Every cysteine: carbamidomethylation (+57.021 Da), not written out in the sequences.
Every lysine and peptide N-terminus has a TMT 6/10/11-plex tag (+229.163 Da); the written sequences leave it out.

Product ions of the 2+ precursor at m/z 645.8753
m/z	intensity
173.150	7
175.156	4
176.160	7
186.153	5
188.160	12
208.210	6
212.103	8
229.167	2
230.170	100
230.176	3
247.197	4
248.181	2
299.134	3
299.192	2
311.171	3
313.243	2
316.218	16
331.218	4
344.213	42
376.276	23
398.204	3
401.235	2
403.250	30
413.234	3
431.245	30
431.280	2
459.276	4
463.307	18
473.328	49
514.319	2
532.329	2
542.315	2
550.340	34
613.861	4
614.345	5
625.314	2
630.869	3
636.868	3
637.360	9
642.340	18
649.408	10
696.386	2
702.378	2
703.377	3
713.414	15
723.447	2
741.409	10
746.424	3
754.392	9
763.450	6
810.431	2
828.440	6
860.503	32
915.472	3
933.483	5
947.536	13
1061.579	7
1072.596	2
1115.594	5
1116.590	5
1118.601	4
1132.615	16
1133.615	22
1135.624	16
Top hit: NSPNVSSK
Assignment confidence: very strong
Modifications: only the fixed ones; Explained intensity: 66%; Cleavages seen: 7 of 7; Source protein: MTOR-associated protein MEAK7 (MEAK7, Q6P9B6); Location: 36-43; Organism: Homo sapiens; Residues whose order the peaks leave open: none
Peaks accounted for:
212.103  int(PN)
230.170  intact tag
299.134  int(SPN)
311.171  int(PNV)
316.218  a1
344.213  b1
376.276  y1
398.204  int(SPNV)
403.250  a2
413.234  b2-H2O
431.245  b2
463.307  y2
532.329  y3-H2O
550.340  y3
614.345  a4
625.314  b4-NH3
636.868  prec-H2O^2
637.360  prec-NH3^2
642.340  b4
649.408  y4
713.414  a5
741.409  b5
746.424  y5-NH3
763.450  y5
810.431  b6-H2O
828.440  b6
860.503  y6
915.472  b7
947.536  y7

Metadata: The material is from Homo sapiens. Conditions of this sample: run type: fraction series; material: cells; fraction: 4. Peptides were produced with trypsin as the protease. Instrument used: Q Exactive HF. Fragmentation used: HCD.